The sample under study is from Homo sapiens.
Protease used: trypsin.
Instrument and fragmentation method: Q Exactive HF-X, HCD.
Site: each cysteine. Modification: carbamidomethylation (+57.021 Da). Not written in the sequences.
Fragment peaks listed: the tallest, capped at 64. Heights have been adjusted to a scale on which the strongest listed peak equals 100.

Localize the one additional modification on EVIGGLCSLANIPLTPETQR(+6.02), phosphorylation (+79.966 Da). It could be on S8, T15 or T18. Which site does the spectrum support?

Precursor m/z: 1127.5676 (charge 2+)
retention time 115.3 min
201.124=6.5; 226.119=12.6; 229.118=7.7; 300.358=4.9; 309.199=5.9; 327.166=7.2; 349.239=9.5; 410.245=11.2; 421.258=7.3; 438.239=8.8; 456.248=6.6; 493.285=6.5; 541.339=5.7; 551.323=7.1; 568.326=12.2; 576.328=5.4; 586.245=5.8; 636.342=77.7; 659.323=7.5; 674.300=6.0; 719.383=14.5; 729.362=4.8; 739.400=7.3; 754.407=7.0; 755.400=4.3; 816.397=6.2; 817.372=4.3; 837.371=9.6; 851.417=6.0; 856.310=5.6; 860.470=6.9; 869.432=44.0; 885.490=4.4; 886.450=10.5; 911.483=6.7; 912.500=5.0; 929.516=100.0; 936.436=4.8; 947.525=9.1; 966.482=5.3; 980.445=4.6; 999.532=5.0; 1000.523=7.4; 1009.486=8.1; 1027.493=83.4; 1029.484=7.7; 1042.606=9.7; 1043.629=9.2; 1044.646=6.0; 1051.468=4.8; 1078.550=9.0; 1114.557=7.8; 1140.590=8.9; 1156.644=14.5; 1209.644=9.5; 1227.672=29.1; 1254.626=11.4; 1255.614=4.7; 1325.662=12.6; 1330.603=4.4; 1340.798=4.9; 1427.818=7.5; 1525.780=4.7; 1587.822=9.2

The position is T15, as in EVIGGLCSLANIPLT(+79.97)PETQR(+6.02). y3 at 410.245 and y5 at 636.342 can be matched with the modification on T15, but not with it on T18. The assignment to T15 agrees with y8 at 1027.493, y10 at 1254.626 and y11 at 1325.662, while the assignment to S8 does not.

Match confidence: 99%
Fragment assignments:
* 309.199 = y2 +QR(+6.02)
* 410.245 = y3 +T
* 636.342 = y5 +PE
* 1027.493 = y8 +PLT(+79.97)
* 1140.590 = y9 +I
* 1254.626 = y10 +N
* 1325.662 = y11 +A
* 1525.780 = y13 +SL
* 229.118 = b2 +EV
* 456.248 = b5 +IGG
* 729.362 = b7 +LC
* 816.397 = b8 +S
* 1000.523 = b10 +LA
* 1114.557 = b11 +N
* 719.383 = y6-H3PO4
* 929.516 = y8-H3PO4
* 1009.486 = y8-H2O
* 1042.606 = y9-H3PO4
* 1156.644 = y10-H3PO4
* 1227.672 = y11-H3PO4
* 1427.818 = y13-H3PO4
* 1587.822 = y14-H3PO4
* 438.239 = b5-H2O
* 551.323 = b6-H2O
* 911.483 = b9-H2O
* 1209.644 = b12-H2O
* 201.124 = a2